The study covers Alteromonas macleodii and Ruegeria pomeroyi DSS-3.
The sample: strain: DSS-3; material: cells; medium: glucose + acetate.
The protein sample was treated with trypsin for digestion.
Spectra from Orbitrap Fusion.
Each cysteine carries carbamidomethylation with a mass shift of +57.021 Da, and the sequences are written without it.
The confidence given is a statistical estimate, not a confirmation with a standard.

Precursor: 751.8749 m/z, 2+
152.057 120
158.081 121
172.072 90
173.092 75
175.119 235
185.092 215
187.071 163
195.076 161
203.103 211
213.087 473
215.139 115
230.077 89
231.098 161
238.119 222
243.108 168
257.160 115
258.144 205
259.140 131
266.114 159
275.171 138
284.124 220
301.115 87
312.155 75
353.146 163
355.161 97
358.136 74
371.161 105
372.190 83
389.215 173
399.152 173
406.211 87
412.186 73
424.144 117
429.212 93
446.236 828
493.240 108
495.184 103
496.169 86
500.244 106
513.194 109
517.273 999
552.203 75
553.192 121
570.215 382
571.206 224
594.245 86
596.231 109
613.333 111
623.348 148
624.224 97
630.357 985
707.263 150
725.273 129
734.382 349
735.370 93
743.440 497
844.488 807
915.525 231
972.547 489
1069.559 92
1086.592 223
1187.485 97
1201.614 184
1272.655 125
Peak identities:
275.171  y2
389.215  y3
446.236  y4
517.273  y5
630.357  y6
743.440  y7
844.488  y8
915.525  y9
972.547  y10
1086.592  y11
1201.614  y12
1272.655  y13
231.098  b2
257.160  y2-H2O
258.144  y2-NH3
372.190  y3-NH3
429.212  y4-NH3
500.244  y5-NH3
613.333  y6-NH3
1069.559  y11-NH3
213.087  b2-H2O
284.124  b3-H2O
399.152  b4-H2O
513.194  b5-H2O
570.215  b6-H2O
203.103  a2
172.072  internal NG
173.092  internal TA
187.071  internal AD
215.139  internal TI
230.077  internal DN
243.108  internal NQ
301.115  internal ADN
358.136  internal ADNG
Candidate peptides: {"ETADNGATILAGNQK": 0.99}
PTMs: none | Monoisotopic mass: 1501.7372 Da | Precursor mass error: -1.3 ppm | Cleavages seen: 12 of 14 | Protein: Glycine--tRNA ligase beta subunit (glyS, Q5LTQ5) | Residues: 302-316 | Residues the ladder does not order: E1-T2, Q14-K15